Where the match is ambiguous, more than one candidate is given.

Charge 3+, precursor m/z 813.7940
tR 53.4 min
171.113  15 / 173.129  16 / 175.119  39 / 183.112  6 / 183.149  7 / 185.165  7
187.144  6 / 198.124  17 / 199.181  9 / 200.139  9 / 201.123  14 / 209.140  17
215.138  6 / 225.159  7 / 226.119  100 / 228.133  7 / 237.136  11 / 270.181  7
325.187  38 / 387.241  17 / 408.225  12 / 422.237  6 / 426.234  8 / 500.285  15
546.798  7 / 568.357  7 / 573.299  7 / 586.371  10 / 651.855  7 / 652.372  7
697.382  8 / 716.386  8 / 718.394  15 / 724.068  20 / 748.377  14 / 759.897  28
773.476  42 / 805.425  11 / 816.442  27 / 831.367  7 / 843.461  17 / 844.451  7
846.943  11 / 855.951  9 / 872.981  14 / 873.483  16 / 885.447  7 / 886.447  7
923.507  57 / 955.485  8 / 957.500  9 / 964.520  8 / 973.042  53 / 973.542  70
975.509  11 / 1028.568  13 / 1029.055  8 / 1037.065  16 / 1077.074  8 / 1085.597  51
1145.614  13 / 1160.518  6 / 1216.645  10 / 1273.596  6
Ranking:
1. LGVPQVTLLSEVSVEDGTVKGRR - 99%
Precursor error: +4.5 ppm
Explained intensity: 52%
Cleavages seen: 12 of 22
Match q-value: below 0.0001
Order not fixed by the main ion series: L1-G2, V12-D16, G17-R22
Peak identities: 171.113 is b2, 175.119 is y1, 270.181 is b3, 325.187 is int VPQ, 387.241 is y7(2+), 426.234 is int PQVT, 651.855 is y12(2+), 716.386 is y13(2+), 724.068 is y20(3+), 759.897 is y14(2+), 773.476 is y7, 816.442 is y15(2+), 872.981 is y16(2+), 873.483 is y16(2+)+i, 923.507 is y17(2+), 964.520 is y18-17(2+), 973.042 is y18(2+), 973.542 is y18(2+)+i, 1037.065 is y19(2+), 1077.074 is y20-17(2+), 1085.597 is y20(2+)

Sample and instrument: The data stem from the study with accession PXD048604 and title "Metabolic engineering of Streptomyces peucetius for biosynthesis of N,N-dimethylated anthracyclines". Sample: Streptomyces peucetius subsp. caesius. Digestion was done with trypsin. The measurements used Q Exactive HF as the mass spectrometer and HCD for fragmentation.